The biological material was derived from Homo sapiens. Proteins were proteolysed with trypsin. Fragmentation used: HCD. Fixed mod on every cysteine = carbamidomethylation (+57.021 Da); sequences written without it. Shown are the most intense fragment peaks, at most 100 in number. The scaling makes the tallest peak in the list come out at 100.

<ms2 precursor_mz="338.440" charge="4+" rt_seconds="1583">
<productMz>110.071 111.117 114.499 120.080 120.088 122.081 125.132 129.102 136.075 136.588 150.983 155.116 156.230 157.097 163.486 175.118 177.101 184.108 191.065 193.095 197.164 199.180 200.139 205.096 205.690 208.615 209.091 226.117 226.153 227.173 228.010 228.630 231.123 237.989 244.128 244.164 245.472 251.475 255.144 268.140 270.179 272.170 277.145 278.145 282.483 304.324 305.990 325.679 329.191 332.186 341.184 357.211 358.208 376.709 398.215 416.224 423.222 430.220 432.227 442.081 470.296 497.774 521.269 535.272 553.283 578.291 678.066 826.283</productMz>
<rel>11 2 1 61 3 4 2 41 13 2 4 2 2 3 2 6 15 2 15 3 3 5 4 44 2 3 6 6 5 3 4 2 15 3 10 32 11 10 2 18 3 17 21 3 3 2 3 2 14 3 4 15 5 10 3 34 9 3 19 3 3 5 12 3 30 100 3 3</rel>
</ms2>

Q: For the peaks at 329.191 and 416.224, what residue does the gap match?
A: Gap 87.033: serine (S), residue mass 87.032.

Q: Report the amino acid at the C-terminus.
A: Residue: arginine (R).

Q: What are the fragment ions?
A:
175.12,y1+ +R
272.17,y2+ +P
136.59,y2++
329.19,y3+ +G
416.22,y4+ +S
208.62,y4++
553.28,y5+ +H
277.15,y5++
376.71,y7++ +AK
251.48,y7+++
497.77,y9++ +LE
332.19,y9+++
244.13,b2+ +DK
357.21,b3+ +L
470.30,b4+ +L
255.14,y2-NH3+
398.22,y4-H2O+
535.27,y5-H2O+
268.14,y5-H2O++
432.23,y8-H2O++
226.12,b2-H2O+
110.07,immonium H

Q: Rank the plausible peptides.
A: DKLLEAKHSGPR (confidence 0.99)